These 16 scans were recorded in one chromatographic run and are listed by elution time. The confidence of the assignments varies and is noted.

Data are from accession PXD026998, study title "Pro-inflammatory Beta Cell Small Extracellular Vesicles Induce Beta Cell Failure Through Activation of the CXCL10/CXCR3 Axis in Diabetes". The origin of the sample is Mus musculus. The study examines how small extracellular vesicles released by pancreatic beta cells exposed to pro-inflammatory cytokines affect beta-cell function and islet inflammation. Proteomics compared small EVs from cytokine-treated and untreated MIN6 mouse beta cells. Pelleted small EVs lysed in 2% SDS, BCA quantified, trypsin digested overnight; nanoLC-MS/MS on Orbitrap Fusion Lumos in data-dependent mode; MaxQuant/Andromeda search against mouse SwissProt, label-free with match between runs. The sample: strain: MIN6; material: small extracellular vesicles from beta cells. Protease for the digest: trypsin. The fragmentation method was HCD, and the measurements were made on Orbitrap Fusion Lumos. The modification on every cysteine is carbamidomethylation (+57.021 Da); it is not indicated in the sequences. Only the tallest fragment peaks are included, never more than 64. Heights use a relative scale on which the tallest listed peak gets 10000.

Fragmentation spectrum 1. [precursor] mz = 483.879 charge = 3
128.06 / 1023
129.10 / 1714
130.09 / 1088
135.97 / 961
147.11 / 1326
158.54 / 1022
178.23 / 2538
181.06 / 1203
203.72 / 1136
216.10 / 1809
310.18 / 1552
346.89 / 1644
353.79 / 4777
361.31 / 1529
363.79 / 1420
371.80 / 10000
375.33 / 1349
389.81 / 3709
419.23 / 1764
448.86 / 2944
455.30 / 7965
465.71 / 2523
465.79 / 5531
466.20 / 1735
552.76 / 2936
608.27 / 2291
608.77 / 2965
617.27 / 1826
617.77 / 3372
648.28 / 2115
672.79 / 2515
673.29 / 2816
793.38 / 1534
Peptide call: SQESSHCHSVYK via the M+1 peak (confidence 99%)
Annotated peaks:
- y(10)^2 13C, 617.77
- y(10)-NH3^2, 608.77
- y(9)^2, 552.76
- y(11)-NH3^2 13C, 673.29
- y(7)^2, 465.71
- y(11)-NH3^2, 672.79
- y(10)-H2O^2, 608.27
- y(10)^2, 617.27
- b(2), 216.10
- y(1)-H2O, 129.10
- y(2), 310.18
- y(6), 793.38
- y(1), 147.11
- y(1)-NH3, 130.09

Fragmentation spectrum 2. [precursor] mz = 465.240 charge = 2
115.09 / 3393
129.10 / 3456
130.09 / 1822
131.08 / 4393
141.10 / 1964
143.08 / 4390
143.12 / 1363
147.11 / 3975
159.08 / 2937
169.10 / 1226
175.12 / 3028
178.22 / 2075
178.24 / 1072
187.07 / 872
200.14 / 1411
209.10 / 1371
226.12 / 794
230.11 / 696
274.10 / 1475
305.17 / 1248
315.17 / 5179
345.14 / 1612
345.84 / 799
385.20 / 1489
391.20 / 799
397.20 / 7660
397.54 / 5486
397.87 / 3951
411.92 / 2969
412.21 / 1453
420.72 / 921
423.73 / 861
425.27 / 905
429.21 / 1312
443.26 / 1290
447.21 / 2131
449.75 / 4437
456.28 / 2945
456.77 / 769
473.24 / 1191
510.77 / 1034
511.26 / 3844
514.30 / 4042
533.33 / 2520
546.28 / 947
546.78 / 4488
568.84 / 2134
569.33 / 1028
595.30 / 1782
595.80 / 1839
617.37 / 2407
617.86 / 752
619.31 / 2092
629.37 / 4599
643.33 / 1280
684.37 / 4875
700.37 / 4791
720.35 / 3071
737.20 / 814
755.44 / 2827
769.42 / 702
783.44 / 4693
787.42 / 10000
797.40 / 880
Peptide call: AASGEAKPQA (confidence 99%)
Specificity: one end was not made by the enzyme
Annotated peaks:
- y(3), 315.17
- y(7), 700.37
- b(2), 143.08
- y(5), 514.30
- a(2), 115.09
- y(8)-H2O^2, 385.20
- b(9)-NH3^2, 412.21
- y(4), 443.26
- y(6), 643.33
- b(9)^2, 420.72
- b(3), 230.11

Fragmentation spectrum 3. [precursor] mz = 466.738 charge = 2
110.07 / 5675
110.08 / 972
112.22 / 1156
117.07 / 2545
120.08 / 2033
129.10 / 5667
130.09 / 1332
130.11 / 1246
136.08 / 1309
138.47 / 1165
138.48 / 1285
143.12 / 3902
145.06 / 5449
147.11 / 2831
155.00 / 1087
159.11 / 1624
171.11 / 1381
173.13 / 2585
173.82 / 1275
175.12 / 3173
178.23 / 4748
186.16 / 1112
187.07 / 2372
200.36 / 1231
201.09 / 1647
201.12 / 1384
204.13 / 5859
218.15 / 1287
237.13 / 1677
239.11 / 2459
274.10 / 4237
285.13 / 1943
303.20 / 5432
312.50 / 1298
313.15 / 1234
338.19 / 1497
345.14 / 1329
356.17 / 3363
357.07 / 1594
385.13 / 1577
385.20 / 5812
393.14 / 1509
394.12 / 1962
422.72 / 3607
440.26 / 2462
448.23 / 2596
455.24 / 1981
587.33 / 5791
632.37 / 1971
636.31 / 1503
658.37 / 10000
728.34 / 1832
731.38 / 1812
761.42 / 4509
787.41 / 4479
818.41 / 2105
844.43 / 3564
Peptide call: SGEPICLR via the M+1 peak (confidence 95%)
Annotated peaks:
- y(5), 658.37
- y(6)-H2O^2, 385.20
- b(2), 145.06
- y(6), 787.41
- b(3), 274.10
- y(7)^2, 422.72
- y(7), 844.43
- y(1), 175.12
- y(3), 448.23
- a(2), 117.07

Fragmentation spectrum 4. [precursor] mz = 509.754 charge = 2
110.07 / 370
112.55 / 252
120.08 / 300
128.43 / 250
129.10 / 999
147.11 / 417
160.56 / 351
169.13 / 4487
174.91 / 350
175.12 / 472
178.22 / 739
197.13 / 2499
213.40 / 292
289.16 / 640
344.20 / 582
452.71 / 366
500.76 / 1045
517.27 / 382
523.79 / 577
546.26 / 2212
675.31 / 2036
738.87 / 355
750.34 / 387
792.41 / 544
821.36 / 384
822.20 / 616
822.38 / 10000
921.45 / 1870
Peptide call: PVFEGAEGGR (confidence 99%)
Specificity: one end was not made by the enzyme
Annotated peaks:
- y(8), 822.38
- a(2), 169.13
- b(2), 197.13
- y(6), 546.26
- y(7), 675.31
- y(9), 921.45
- y(3), 289.16
- b(3), 344.20
- y(1), 175.12
- y(9)-NH3^2, 452.71
- immonium F, 120.08

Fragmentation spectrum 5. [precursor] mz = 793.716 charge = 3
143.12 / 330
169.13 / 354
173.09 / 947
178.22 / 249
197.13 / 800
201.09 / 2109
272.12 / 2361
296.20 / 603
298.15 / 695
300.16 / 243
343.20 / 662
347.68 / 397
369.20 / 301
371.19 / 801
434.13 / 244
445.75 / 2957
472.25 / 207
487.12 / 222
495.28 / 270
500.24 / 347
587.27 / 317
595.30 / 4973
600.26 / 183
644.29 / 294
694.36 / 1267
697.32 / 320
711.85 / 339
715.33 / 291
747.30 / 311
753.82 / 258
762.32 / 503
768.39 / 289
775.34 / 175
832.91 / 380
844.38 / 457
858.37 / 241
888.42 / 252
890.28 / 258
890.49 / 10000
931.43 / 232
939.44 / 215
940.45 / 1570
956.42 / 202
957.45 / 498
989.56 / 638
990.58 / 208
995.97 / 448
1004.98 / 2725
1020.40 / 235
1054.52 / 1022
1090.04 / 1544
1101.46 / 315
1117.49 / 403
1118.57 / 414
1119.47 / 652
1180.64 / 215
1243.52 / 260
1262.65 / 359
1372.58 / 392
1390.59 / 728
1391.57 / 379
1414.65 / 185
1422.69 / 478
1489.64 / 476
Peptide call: AEAVESQELCGSEVPVVPEHGR (confidence 99%)
Specificity: one end was not made by the enzyme
Annotated peaks:
- y(8), 890.49
- y(5), 595.30
- y(8)^2, 445.75
- y(18)^2, 1004.98
- b(3), 272.12
- b(2), 201.09
- y(17)^2, 940.45
- y(20)^2, 1090.04
- y(6), 694.36
- y(19)^2, 1054.52
- a(2), 173.09
- b(4), 371.19
- VP internal, 197.13
- b(13), 1390.59
- y(5)^2, 298.15
- a(4), 343.20
- y(9), 989.56
- VPV internal, 296.20
- b(9), 957.45
- y(13), 1422.69
- b(14), 1489.64
- b(8), 844.38
- y(18)-H2O^2, 995.97
- b(10), 1117.49
- y(6)^2, 347.68
- b(13)-H2O, 1372.58
- y(15)^2, 832.91
- y(12), 1262.65
- VP-CO internal, 169.13
- b(5), 500.24
- y(13)^2, 711.85
- b(7)-H2O, 697.32
- b(6), 587.27
- y(3), 369.20
- b(7), 715.33
- y(14)^2, 768.39
- y(9)^2, 495.28
- b(12)-H2O, 1243.52
- y(16)-NH3^2, 888.42
- CGSE internal, 434.13
- EAV internal, 300.16
- b(9)-H2O, 939.44
- a(5), 472.25

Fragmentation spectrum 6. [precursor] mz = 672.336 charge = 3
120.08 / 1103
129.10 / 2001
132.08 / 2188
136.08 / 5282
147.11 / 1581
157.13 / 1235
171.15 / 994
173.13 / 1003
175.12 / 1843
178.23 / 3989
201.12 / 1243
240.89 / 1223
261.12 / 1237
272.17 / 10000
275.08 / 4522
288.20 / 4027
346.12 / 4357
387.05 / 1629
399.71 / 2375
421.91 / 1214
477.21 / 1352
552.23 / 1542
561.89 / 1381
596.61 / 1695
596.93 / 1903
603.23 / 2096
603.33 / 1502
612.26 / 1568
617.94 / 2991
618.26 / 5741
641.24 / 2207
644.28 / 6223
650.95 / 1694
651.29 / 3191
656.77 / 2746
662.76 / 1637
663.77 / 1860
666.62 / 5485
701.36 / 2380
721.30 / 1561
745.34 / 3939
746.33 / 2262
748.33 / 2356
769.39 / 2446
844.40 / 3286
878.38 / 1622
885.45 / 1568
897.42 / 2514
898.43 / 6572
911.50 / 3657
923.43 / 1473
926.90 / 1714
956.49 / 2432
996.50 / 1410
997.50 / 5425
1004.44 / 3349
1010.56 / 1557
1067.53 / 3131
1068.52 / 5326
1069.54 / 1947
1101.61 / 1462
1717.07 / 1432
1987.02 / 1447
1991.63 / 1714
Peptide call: KAPSPGYPLVCVTPCDPR via the M+1 peak (confidence 99%)
Annotated peaks:
- y(2), 272.17
- y(5), 644.28
- immonium Y, 136.08
- y(6), 745.34
- b(9), 911.50
- y(8), 1004.44
- y(7), 844.40
- b(7), 701.36
- b(8)^2, 399.71
- y(1), 175.12
- b(10), 1010.56

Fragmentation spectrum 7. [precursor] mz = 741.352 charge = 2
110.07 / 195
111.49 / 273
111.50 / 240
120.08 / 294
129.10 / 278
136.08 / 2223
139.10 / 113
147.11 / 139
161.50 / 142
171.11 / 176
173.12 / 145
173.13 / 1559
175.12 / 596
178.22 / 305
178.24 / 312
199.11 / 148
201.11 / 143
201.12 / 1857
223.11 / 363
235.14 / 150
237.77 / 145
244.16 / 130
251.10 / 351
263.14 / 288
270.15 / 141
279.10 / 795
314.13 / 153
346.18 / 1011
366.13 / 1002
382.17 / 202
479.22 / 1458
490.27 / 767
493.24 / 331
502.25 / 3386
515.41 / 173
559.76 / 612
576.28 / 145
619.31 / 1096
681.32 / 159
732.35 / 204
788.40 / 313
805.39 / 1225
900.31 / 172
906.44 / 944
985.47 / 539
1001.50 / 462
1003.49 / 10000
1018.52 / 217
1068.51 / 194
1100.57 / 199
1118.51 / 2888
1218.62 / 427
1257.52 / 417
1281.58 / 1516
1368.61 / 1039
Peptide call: LSYDPTWESLDR (confidence 99%)
Specificity: one end was not made by the enzyme
Annotated peaks:
- y(8), 1003.49
- y(8)^2, 502.25
- y(9), 1118.51
- immonium Y, 136.08
- b(2), 201.12
- a(2), 173.13
- y(10), 1281.58
- b(4), 479.22
- y(6), 805.39
- y(5), 619.31
- y(11), 1368.61
- b(3)-H2O, 346.18
- SYD internal, 366.13
- y(7), 906.44
- YD internal, 279.10
- y(4), 490.27
- y(9)^2, 559.76
- y(1), 175.12
- y(8)-H2O, 985.47
- SY-CO internal, 223.11
- SY internal, 251.10
- y(8)-H2O^2, 493.24
- precursor-H2O^2, 732.35
- PT-CO internal, 171.11
- DPT internal, 314.13
- PT internal, 199.11

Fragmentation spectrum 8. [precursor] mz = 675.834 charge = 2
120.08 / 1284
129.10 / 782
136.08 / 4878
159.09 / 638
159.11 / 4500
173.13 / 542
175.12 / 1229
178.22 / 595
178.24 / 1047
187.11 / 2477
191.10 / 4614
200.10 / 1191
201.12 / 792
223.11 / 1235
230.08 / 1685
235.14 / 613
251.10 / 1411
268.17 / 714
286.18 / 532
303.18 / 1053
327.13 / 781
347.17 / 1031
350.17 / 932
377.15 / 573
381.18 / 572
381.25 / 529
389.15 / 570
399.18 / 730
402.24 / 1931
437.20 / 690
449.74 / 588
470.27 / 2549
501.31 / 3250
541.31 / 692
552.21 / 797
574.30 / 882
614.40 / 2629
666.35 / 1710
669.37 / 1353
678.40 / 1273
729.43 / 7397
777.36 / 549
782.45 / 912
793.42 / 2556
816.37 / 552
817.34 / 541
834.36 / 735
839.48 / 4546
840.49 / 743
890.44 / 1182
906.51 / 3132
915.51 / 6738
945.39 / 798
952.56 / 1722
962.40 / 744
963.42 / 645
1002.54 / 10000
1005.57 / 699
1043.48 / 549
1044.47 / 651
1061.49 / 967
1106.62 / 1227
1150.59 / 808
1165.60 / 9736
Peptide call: DNFQDTLQVVTA (confidence 80%); or something else (confidence 20%)
Annotated peaks:
- y(2), 191.10
- b(2), 230.08
- immonium F, 120.08
- b(9), 1061.49
- b(7), 834.36
- b(9)-NH3, 1044.47
- b(3), 377.15
- b(9)-H2O, 1043.48
- b(7)-NH3, 817.34

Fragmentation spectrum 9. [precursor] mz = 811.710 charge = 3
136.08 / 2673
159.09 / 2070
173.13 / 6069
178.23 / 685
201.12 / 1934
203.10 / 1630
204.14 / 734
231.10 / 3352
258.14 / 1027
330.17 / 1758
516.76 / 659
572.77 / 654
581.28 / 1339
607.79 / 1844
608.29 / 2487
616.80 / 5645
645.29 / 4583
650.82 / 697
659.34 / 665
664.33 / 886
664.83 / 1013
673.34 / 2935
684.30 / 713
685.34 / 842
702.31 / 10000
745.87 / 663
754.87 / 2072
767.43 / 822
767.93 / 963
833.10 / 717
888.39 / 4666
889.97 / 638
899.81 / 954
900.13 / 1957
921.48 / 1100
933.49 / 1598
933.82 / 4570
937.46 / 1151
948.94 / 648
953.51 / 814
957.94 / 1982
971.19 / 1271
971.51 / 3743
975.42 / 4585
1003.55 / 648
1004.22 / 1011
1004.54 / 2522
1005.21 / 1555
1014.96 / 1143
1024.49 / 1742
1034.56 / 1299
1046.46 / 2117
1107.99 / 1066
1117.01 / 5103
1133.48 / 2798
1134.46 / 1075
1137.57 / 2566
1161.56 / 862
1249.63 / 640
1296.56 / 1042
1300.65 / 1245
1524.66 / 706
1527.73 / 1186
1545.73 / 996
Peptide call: SIGFNPGHVDIYSASWGPNDDGK (confidence 99%)
Specificity: one end was not made by the enzyme
Annotated peaks:
- y(7), 702.31
- a(2), 173.13
- y(21)^2, 1117.01
- y(8), 888.39
- y(9), 975.42
- y(6), 645.29
- b(7), 673.34
- y(11), 1133.48
- immonium Y, 136.08
- b(11), 1137.57
- y(10), 1046.46
- immonium W, 159.09
- y(18)^2, 957.94
- b(2), 201.12
- b(10), 1024.49
- b(12), 1300.65
- b(15)-H2O, 1527.73
- y(19)^2, 1014.96
- y(21)-H2O^2, 1107.99
- y(12), 1296.56
- b(3), 258.14
- b(15), 1545.73
- b(13)-H2O^2, 685.34
- y(2), 204.14
- y(7)-H2O, 684.30
- y(14), 1524.66
- b(12)^2, 650.82
- y(18)-H2O^2, 948.94

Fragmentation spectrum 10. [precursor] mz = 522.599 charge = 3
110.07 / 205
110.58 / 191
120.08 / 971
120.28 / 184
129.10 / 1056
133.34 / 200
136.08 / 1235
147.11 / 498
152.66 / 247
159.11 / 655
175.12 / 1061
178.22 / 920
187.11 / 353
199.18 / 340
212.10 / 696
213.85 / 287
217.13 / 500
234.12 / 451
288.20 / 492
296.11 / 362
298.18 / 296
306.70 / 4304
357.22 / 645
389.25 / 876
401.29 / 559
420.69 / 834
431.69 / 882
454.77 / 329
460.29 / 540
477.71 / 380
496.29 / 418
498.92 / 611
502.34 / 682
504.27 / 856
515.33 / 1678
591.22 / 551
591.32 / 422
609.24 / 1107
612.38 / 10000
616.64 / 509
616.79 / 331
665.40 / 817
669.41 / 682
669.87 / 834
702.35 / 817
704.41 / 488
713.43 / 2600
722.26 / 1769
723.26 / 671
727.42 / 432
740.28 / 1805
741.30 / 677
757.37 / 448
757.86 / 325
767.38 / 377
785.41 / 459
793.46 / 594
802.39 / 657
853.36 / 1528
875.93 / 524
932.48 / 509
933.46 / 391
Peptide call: NPM[Oxidation]YSMITPNILR (confidence 90%); or NPMYSM[Oxidation]ITPNILR (confidence 5%)
Localization is not certain.
Specificity: one end was not made by the enzyme
Annotated peaks (top candidate):
- y(5), 612.38
- y(5)^2, 306.70
- y(6), 713.43
- b(6), 740.28
- b(6)-H2O, 722.26
- y(4), 515.33
- b(7), 853.36
- immonium Y, 136.08
- b(5), 609.24
- y(1), 175.12
- b(2), 212.10
- b(6)-NH3, 723.26
- y(6)^2, 357.22
- y(3), 401.29
- b(5)-H2O, 591.22
- y(2), 288.20
- y(5)-NH3^2, 298.18

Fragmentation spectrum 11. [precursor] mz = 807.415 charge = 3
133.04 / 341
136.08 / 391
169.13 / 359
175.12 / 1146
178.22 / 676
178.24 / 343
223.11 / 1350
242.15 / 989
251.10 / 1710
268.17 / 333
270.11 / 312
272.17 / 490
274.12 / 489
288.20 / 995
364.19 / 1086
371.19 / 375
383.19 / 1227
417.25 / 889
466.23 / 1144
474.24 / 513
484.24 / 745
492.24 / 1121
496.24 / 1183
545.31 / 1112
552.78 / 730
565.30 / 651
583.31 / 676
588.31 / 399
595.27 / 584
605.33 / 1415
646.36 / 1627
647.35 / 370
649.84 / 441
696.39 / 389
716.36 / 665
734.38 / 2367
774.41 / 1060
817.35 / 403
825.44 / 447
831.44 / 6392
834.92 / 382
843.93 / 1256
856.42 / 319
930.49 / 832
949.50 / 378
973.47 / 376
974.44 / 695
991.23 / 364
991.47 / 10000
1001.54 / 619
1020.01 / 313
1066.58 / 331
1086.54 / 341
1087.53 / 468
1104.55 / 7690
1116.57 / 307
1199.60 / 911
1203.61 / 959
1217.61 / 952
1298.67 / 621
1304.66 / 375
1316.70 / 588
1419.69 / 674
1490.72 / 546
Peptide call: no peptide assigned

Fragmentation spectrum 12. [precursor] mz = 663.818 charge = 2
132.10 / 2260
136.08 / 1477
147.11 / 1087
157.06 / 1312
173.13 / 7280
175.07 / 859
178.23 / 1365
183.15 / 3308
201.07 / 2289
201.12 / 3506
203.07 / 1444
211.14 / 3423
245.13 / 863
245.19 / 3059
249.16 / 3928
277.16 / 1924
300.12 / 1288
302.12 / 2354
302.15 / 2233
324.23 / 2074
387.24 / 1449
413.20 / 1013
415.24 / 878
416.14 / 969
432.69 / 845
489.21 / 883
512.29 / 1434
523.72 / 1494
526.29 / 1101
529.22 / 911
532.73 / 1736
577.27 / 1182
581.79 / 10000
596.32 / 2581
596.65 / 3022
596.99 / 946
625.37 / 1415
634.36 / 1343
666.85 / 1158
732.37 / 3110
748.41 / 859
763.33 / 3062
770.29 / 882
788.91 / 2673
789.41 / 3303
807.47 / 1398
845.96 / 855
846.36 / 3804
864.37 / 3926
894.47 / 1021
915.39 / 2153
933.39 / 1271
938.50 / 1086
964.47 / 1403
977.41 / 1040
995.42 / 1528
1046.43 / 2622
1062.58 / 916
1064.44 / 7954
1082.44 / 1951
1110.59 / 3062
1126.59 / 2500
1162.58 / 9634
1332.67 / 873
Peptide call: YLGDQDATMSIL (confidence 99%)
Specificity: one end was not made by the enzyme
Annotated peaks:
- b(10)-H2O, 1064.44
- a(2), 249.16
- b(8), 864.37
- b(8)-H2O, 846.36
- y(7)-H2O, 732.37
- b(7), 763.33
- y(2), 245.19
- y(1), 132.10
- b(10), 1082.44
- b(2), 277.16
- b(9), 995.42
- immonium Y, 136.08
- b(5), 577.27
- b(9)-H2O, 977.41
- GDQD internal, 416.14

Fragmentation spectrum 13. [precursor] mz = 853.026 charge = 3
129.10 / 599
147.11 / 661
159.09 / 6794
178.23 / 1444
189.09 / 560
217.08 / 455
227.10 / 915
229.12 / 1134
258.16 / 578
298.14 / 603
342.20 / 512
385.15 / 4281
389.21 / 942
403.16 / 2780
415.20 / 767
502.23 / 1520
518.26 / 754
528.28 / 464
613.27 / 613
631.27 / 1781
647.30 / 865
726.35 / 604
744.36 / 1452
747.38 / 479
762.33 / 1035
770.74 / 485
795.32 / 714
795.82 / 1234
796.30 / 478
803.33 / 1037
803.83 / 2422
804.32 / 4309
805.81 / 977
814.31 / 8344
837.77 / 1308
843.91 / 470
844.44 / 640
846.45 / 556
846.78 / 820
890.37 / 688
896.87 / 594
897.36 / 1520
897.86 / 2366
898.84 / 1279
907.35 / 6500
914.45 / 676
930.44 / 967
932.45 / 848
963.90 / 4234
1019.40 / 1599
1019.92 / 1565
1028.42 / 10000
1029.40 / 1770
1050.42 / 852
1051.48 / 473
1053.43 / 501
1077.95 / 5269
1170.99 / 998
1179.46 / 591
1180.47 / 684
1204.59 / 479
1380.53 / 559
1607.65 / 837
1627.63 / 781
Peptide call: DTWVELWPEAEECQDEENQK, carrying a sodium ion in place of a proton (+21.982 Da) at an undetermined site (confidence 90%)
Annotated peaks:
- y(16)^2, 1028.42
- y(13)^2, 814.31
- immonium W, 159.09
- y(14)^2, 907.35
- y(17)^2, 1077.95
- b(3)-H2O, 385.15
- y(15)^2, 963.90
- b(3), 403.16
- b(5), 631.27
- y(16)-H2O^2, 1019.40
- b(4), 502.23
- b(6), 744.36
- y(14)-NH3^2, 898.84
- VE internal, 229.12
- y(6), 762.33
- y(18)^2, 1170.99
- y(13)-NH3^2, 805.81
- b(7), 930.44
- y(3), 389.21
- y(5), 647.30
- y(8), 1050.42
- y(13), 1627.63
- WVE internal, 415.20
- y(4), 518.26
- y(9) 13C, 1180.47
- y(1), 147.11
- b(5)-H2O, 613.27
- b(6)-H2O, 726.35
- y(1)-H2O, 129.10
- y(9), 1179.46
- a(2), 189.09
- VEL internal, 342.20
- WVEL internal, 528.28
- b(2), 217.08

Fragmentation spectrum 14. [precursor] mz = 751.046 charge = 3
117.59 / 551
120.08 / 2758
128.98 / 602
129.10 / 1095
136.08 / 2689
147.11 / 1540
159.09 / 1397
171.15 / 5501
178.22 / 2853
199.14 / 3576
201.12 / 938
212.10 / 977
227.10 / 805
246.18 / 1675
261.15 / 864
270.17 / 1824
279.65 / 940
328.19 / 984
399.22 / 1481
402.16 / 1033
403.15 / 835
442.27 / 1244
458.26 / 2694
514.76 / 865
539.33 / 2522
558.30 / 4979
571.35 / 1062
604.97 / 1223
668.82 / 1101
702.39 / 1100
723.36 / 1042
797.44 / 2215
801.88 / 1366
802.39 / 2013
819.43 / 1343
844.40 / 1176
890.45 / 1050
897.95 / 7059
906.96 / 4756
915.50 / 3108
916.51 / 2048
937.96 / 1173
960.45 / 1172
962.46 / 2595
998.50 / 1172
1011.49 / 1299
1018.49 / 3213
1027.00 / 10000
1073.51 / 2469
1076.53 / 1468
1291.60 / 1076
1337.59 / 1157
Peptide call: VVEEPNTFGLNNPFLPQASR, carrying a sodium ion in place of a proton (+21.982 Da) at an undetermined site (confidence 40%); or something else (confidence 60%)
Annotated peaks:
- y(18)^2, 1027.00
- a(2), 171.15
- y(5), 558.30
- b(2), 199.14
- y(18)-NH3^2, 1018.49
- y(8), 915.50
- immonium F, 120.08
- y(8)^2, 458.26
- y(17)^2, 962.46
- y(19)^2, 1076.53
- b(3), 328.19
- y(5)^2, 279.65

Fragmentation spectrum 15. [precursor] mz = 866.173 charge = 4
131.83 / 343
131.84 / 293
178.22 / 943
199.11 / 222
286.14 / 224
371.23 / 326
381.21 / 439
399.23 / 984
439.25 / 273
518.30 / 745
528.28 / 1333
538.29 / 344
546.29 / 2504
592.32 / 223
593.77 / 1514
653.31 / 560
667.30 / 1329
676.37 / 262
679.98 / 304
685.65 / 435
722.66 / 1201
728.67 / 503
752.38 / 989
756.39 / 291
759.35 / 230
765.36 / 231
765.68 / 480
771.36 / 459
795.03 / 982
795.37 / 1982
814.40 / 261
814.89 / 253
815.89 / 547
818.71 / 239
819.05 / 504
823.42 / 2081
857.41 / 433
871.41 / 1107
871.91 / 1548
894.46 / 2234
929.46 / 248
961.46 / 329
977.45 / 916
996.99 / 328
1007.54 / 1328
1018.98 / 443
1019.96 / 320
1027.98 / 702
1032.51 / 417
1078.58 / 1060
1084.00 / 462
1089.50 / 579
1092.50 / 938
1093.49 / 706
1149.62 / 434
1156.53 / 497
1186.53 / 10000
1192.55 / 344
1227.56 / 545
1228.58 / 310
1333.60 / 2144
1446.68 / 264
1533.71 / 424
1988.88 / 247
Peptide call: no confident match

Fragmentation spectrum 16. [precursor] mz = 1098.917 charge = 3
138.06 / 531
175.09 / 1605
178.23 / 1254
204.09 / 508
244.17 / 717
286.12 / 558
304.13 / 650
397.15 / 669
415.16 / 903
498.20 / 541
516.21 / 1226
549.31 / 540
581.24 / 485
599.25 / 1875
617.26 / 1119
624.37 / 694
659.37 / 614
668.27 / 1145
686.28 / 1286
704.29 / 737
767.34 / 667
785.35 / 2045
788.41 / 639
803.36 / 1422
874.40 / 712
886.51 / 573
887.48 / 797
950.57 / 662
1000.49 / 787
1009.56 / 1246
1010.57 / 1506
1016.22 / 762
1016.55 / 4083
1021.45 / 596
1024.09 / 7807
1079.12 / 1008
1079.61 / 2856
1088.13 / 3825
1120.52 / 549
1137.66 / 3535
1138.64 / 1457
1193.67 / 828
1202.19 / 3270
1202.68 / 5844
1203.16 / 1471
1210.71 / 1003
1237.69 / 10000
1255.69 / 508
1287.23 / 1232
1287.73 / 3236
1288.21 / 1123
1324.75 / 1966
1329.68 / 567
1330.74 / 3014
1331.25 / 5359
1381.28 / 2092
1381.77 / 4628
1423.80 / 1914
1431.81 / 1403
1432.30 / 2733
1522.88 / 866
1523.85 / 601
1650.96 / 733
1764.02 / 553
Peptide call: ETW[Oxidation]TTSVAEVQPSVLQVVNLPLVERPVCK (confidence 70%); or something else (confidence 30%)
Annotated peaks:
- y(22)^2, 1237.69
- y(18)^2, 1024.09
- y(24)^2 13C, 1331.25
- y(25)^2 13C, 1381.77
- y(19)^2, 1088.13
- y(20)^2, 1137.66
- y(21)^2, 1202.19
- y(23)^2 13C, 1287.73
- y(24)^2, 1330.74
- y(9)-H2O, 1079.61
- y(26)^2 13C, 1432.30
- y(25)^2, 1381.28
- y(11), 1324.75
- y(12), 1423.80
- b(7)-H2O, 803.36
- y(26)^2, 1431.81
- y(23)^2, 1287.23
- b(4)-H2O, 516.21
- b(5)-H2O, 617.26
- y(19)-H2O^2, 1079.12
- y(10), 1210.71
- b(3)-H2O, 415.16
- y(13), 1522.88
- y(10)-NH3, 1193.67
- y(7), 887.48
- b(6)-H2O, 704.29
- y(14), 1650.96
- b(8)-H2O, 874.40
- PSVLQV internal, 624.37
- TW[Oxidation] internal, 304.13
- y(6), 788.41
- y(5), 659.37
- y(27)-H2O^2, 1523.85
- b(9), 1021.45
- TW[Oxidation]-H2O internal, 286.12
- y(15), 1764.02
- b(10), 1120.52
- y(9)^2, 549.31